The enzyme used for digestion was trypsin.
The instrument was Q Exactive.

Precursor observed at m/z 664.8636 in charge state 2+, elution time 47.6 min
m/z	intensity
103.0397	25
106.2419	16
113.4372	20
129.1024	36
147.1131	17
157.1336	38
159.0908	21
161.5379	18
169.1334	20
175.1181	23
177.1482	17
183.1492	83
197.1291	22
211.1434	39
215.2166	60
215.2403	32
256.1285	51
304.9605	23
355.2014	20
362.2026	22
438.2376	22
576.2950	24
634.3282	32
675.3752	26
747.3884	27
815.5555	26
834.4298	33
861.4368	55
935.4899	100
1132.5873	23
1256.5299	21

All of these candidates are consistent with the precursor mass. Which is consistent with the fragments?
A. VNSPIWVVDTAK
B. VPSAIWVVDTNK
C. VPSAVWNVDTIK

(B)
Matching b and y ions: 1 for A, 8 for B and 5 for C.

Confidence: 99%
What each peak is:
mz,ion
129.1024,y_1-H2O
147.1131,y_1
159.0908,imm W
169.1334,a_2
197.1291,b_2
256.1285,int PSA
355.2014,b_4
362.2026,y_3
576.2950,y_5
675.3752,y_6
861.4368,y_7
1132.5873,y_10